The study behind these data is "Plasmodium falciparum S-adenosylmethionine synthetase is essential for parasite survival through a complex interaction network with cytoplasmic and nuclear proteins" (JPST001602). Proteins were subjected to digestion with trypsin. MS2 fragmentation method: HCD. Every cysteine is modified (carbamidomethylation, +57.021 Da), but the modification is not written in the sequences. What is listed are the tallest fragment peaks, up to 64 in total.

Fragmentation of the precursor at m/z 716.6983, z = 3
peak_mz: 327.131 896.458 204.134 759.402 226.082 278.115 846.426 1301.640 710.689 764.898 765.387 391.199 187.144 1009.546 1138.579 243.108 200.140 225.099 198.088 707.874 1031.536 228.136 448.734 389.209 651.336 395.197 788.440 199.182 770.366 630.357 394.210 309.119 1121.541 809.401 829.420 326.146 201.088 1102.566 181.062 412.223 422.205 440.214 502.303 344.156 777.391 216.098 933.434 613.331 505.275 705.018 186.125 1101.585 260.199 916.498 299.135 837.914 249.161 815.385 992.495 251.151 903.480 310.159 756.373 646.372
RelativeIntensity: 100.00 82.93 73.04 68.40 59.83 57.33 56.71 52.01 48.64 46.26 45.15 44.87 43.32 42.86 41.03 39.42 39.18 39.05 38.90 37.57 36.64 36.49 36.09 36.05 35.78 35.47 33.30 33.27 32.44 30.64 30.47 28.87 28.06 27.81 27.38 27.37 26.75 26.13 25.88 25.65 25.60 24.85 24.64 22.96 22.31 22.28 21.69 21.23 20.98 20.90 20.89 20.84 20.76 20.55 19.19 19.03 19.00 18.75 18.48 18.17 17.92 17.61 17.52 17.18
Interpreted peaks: 204.134 is y2 +GK | 389.209 is y4 +GQ | 502.303 is y5 +L | 630.357 is y6 +Q | 759.402 is y7 +E | 896.458 is y8 +H | 448.734 is y8^2 | 1009.546 is y9 +L | 505.275 is y9^2 | 1138.579 is y10 +E | 1301.640 is y11 +Y | 651.336 is y11^2 | 707.874 is y12^2 +L | 764.898 is y13^2 +N | 846.426 is y14^2 +Y | 243.108 is b2 +QN | 344.156 is b3 +T | 186.125 is y2-H2O | 613.331 is y6-NH3 | 756.373 is y13-NH3^2 | 837.914 is y14-NH3^2 | 225.099 is b2-H2O | 226.082 is b2-NH3 | 326.146 is b3-H2O | 327.131 is b3-NH3 | 440.214 is b4-NH3 | 829.420 is b7-H2O | 992.495 is b8-H2O | 1121.541 is b9-H2O | 815.385 is b13-NH3^2 | 710.689 is prec-H2O^3 | 198.088 is int. NT-H2O | 200.140 is int. NL-CO | 216.098 is int. NT | 228.136 is int. NL | 251.151 is int. LH | 278.115 is int. YN | 391.199 is int. LYN
Leading candidate: QNTLYNLYELHEQLGQGK, 99%
Mods: none
Monoisotopic mass: 2147.0647 Da
Precursor mass error: +3.9 ppm
Intensity explained: 68%
Backbone bonds with an ion: 14 of 17
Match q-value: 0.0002
Observed mass: 2147.073 Da
Likely co-fragmented peptide: AEMADQAAAWLTR, charge 2, m/z 717.35; its peaks: 201.088 is b2 | 646.372 is y5 | 788.440 is y7 | 916.498 is y8 | 1102.566 is y10